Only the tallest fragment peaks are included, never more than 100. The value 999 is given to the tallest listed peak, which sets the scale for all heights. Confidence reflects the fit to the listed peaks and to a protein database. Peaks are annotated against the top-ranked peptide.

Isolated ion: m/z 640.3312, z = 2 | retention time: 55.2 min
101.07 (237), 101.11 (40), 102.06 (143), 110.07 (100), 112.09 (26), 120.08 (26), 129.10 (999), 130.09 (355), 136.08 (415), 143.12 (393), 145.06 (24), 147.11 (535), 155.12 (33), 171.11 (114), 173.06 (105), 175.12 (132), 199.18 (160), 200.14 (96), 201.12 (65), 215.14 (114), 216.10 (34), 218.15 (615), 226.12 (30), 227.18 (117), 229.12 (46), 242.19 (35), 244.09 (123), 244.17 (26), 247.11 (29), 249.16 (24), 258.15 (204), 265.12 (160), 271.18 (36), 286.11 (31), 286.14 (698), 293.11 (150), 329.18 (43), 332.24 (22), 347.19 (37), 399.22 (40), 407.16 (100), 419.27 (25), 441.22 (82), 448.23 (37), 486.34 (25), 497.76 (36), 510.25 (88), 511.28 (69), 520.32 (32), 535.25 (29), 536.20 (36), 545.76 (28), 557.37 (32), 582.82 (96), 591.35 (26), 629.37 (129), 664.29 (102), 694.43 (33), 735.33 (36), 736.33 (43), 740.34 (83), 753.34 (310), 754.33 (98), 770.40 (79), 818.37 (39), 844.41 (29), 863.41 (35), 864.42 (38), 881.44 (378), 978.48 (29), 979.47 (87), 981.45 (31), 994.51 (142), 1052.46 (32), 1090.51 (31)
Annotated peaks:
* 147.11 = y1
* 218.15 = y2
* 347.19 = y3
* 510.25 = y4
* 753.34 = y6
* 881.44 = y7
* 441.22 = y7 2+
* 994.51 = y8
* 497.76 = y8 2+
* 582.82 = y10 2+
* 173.06 = b2
* 286.14 = b3
* 399.22 = b4
* 770.40 = b7
* 129.10 = y1-H2O
* 130.09 = y1-NH3
* 200.14 = y2-H2O
* 201.12 = y2-NH3
* 329.18 = y3-H2O
* 735.33 = y6-H2O
* 863.41 = y7-H2O
* 864.42 = y7-NH3
* 145.06 = a2
* 258.15 = a3
* 143.12 = internal GL-CO
* 171.11 = internal GL
* 199.18 = internal LI-CO
* 216.10 = internal NE-CO
* 227.18 = internal LI
* 242.19 = internal IK
* 244.09 = internal NE
* 265.12 = internal EY-CO
* 293.11 = internal EY
* 407.16 = internal NEY
* 535.25 = internal KNEY
* 536.20 = internal NEYE
* 101.11 = Imm-K
* 102.06 = Imm-E
* 136.08 = Imm-Y
Call: DGLIKNEYEAK
Certainty: 0.99
Mods: none
Explained intensity: 79%
Cleavages seen: 9 of 10
Stretches of unproven order: N6-E7

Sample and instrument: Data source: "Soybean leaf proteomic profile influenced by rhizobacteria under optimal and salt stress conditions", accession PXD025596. Material from Glycine max was analysed. The sample: material: leaf; setting: growth chamber, vermiculite; time: 28 days after planting. Proteins were proteolysed with trypsin. Instrument for these spectra: Q Exactive HF.